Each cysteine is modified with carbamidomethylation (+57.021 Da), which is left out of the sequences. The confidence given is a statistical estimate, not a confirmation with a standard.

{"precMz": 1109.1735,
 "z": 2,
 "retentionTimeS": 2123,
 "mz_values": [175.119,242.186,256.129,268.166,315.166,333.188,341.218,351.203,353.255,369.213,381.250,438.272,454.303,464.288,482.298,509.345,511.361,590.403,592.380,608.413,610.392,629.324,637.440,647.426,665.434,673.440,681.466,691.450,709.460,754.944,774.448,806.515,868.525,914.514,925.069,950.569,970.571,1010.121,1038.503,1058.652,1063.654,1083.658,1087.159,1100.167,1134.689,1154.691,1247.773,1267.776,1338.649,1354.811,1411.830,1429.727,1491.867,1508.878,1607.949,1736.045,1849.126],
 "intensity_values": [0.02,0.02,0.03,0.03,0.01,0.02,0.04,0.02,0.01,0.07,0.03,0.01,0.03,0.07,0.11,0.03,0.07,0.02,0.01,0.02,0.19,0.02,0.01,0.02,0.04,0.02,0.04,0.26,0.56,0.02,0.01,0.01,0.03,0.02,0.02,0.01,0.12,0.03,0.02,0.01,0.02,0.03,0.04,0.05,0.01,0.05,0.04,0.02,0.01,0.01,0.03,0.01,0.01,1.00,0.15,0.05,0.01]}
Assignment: TPGLLKVPGSIALPVQTLVSAR (99%)
PTMs: none | Chemical formula: C101H177N27O28 | Precursor mass error: +3.1 ppm | Intensity explained: 91% | Backbone bonds with an ion: 16 of 21 | Protein match: Transcription initiation factor TFIID subunit 6 (TAF6, P49848) | Residues: 503-524 | Measured neutral mass: 2216.332 Da | Residues whose order the peaks leave open: P14-V15, Q16-V19, S20-A21
Assigned peaks: 175.12: y1, 242.19: int. LK, 256.13: b3, 268.17: int. PGL, 333.19: y3, 341.22: a4, 351.20: b4-H2O, 369.21: b4, 381.25: int. PGLL, 438.27: int. LPVQ, 454.30: a5, 464.29: b5-H2O, 482.30: b5, 509.35: int. PGLLK, 592.38: b6-H2O, 608.41: int. PGLLKV, 610.39: b6, 681.47: a7, 691.45: b7-H2O, 709.46: b7, 754.94: y15^2+, 774.45: y7, 806.52: b8, 868.53: y17^2+, 925.07: y18^2+, 950.57: b10, 970.57: y9, 1010.12: y20^2+, 1058.65: y21^2+, 1063.65: b11, 1083.66: y10, 1100.17: parent-H2O^2+, 1134.69: b12, 1154.69: y11, 1247.77: b13, 1267.78: y12, 1354.81: y13, 1411.83: y14, 1491.87: y15-NH3, 1508.88: y15, 1607.95: y16, 1736.05: y17, 1849.13: y18

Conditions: The analysed material came from Homo sapiens. Sample conditions: strain: HEK293T; material: cells; treatment: control immunoprecipitation. Digest: trypsin. Fragmentation | HCD.